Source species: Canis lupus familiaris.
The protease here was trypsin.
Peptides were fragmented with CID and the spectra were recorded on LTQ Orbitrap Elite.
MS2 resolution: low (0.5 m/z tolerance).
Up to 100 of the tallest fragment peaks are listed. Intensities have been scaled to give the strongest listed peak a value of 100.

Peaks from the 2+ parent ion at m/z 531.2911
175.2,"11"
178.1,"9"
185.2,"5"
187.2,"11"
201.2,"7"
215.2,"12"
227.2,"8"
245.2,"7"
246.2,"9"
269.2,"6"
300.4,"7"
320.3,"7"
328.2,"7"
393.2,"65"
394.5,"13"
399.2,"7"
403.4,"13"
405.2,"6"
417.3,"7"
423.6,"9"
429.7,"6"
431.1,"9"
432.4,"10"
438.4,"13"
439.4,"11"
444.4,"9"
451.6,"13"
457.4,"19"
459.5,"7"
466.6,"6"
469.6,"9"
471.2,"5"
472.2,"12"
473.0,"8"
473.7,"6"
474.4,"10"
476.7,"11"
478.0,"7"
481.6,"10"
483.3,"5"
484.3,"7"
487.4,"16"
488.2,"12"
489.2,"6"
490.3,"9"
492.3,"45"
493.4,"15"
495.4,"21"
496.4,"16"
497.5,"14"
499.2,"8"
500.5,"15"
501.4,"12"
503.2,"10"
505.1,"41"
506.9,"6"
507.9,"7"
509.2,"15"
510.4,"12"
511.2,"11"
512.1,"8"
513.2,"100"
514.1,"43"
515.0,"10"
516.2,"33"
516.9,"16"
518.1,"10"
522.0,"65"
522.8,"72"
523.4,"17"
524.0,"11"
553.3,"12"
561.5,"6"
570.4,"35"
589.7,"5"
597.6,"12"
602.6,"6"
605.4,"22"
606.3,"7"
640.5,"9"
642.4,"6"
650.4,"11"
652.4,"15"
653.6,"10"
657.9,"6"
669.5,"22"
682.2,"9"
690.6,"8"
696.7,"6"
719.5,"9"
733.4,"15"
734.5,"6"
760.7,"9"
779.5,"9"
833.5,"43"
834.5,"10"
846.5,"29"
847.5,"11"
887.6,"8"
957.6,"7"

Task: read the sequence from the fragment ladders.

The precursor, m/z 531.2911 with charge state 2+, has neutral mass 1060.568 Da.

In the y series, reading runs from the C-terminus and begins at water plus a proton (19.018):
y1 175.2: +156.2 = R
y2 246.2: +71.0 = A
y3 393.2: +147.0 = F
y4 492.3: +99.1 = V
y5 605.4: +113.1 = L/I
y6 719.5: +114.1 = N
y7 833.5: +114.0 = N
From the final y ion to the full peptide (MH+): 228.1 = a gap that fits D + L/I, or E + V, or M + P, or N + N (order open)

b series (read from the N-terminus; start 1.007, a proton):
b? 570.4: +569.4 = a stretch of undetermined residues
b? 669.5: +99.1 = V
b? 887.6: +218.1 = a gap that fits A + F, or A + M(+15.99), or M + S (order open)
Between the last b ion and the whole peptide (MH+ - H2O): 156.0 = R

The steps fix <gap 228.1>NNLVFAR, where a mass stands for residues that they leave open. Any L could be I.

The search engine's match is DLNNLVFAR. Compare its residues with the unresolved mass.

- DL: calculated 228.111, observed 228.1
Whole peptide: calculated 1060.567 Da, measured 1060.568.

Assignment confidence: 99%
Peak annotations:
  175.2 y1
  246.2 y2
  393.2 y3
  492.3 y4
  605.4 y5
  719.5 y6
  833.5 y7
  417.3 y7^2
  570.4 b5
  669.5 b6
  887.6 b8
  553.3 b5-17
  652.4 b6-17
  201.2 a2
  522.8 p-18^2
  493.4 y4+i
  606.3 y5+i
  834.5 y7+i